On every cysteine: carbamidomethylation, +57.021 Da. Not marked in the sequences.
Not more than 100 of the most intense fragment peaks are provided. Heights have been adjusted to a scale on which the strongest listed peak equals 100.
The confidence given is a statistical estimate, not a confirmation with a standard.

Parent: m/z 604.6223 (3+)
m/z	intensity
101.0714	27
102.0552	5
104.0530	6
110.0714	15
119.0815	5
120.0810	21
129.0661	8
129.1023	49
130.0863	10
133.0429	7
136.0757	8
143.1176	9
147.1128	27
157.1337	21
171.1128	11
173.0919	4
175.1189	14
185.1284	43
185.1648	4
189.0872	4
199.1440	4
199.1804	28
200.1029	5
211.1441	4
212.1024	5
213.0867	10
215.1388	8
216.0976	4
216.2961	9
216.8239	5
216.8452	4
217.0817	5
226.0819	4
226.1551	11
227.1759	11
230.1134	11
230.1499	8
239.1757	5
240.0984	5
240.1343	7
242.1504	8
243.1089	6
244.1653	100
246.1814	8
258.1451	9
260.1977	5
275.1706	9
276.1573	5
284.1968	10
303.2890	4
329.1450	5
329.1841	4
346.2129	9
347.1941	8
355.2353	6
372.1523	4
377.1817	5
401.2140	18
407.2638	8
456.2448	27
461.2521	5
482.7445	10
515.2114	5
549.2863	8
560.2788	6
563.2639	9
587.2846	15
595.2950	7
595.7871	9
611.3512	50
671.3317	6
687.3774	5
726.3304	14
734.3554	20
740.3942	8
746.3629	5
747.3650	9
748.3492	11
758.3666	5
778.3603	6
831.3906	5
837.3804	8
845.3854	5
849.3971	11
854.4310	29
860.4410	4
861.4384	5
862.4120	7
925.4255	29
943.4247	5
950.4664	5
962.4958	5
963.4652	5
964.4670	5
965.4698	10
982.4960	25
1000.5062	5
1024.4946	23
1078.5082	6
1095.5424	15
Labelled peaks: 147.1128 = y1 | 244.1653 = y2 | 456.2448 = y4 | 587.2846 = y5 | 734.3554 = y6 | 862.4120 = y7 | 963.4652 = y8 | 748.3492 = y14^2+ | 230.1499 = b2 | 778.3603 = b8 | 849.3971 = b9 | 1078.5082 = b11 | 129.1023 = y1-18 | 130.0863 = y1-17 | 226.1551 = y2-18 | 845.3854 = y7-17 | 831.3906 = b9-18 | 212.1024 = int(GAT-18) | 216.0976 = int(SGA) | 230.1134 = int(GAT) | 377.1817 = int(TQF) | 101.0714 = imm(Q) | 102.0552 = imm(E) | 104.0530 = imm(M) | 120.0810 = imm(F) | 964.4670 = y8 isotope
Best match: TKSESTSGATQFMPDPK
Match confidence: confident, 99%
Chemical formula: C76H122N20O29S
Theoretical neutral mass: 1810.8407 Da
Mass error: +2.4 ppm
Backbone bonds with an ion: 10 of 16
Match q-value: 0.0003
Protein: MICOS complex subunit MIC27 (APOOL, Q6UXV4)
Protein's organism: Homo sapiens
Order taken from the database: T1-K2, E4-G8, P14-D15

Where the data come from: The sample originates from Homo sapiens. Sample details: material: brain tissue; clinical group: idiopathic Parkinson's disease. Digested with trypsin. Mass spectrometer Q Exactive HF, fragmentation HCD.